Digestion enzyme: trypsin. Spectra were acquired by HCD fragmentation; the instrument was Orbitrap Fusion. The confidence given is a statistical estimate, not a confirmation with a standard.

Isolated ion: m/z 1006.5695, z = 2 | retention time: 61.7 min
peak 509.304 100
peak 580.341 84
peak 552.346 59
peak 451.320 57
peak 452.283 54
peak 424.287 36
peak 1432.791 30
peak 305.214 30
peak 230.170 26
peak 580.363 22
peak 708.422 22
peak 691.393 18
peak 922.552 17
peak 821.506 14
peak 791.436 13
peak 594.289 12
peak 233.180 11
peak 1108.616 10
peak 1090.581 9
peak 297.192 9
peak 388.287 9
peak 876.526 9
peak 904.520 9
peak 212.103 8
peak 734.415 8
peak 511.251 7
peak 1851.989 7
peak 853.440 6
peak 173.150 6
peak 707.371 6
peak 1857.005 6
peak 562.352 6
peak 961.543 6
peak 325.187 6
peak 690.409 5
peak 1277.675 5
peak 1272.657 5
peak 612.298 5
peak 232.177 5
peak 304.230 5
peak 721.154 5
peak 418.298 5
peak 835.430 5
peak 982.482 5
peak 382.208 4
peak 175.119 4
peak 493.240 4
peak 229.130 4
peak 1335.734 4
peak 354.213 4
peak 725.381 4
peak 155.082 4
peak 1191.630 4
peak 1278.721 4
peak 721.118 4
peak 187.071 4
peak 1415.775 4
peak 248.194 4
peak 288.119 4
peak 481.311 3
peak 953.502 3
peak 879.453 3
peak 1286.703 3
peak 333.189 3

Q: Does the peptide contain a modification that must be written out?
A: Yes, the peptide has a TMTpro tag on the N-terminus and a TMTpro tag on K14.

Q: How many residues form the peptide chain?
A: It has 14 residues.

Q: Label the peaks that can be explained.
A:
mz,ion
155.082,int. PG
187.071,int. GE
212.103,int. PGG
288.119,int. GET
305.214,tag ion
325.187,int. PGGL
382.208,int. PGGLG
424.287,a1
451.320,y1
452.283,b1
481.311,a2
509.304,b2
511.251,int. PGGLGE
552.346,a3
562.352,y2-H2O
580.341,b3
580.363,y2
690.409,y3-H2O
691.393,y3-NH3
708.422,y3
734.415,b5
791.436,b6
821.506,y4
876.526,a7
904.520,b7
922.552,y5
961.543,b8
1090.581,b9
1108.616,y7
1191.630,b10
1278.721,y9
1286.703,b11-H2O
1335.734,y10

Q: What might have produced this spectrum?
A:
* (tmtpro)-FGAPGGLGETLQEK(tmtpro) (confident)

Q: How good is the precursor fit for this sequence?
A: Against the calculated m/z of 1006.5690, the error is +0.5 ppm.

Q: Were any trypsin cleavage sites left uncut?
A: Count: 0.

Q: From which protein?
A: Choline O-acetyltransferase (Chat, P32738), residues 61 to 74.

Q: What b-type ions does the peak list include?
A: b1, b2, b3, b5, b6, b7, b8, b9 and b10.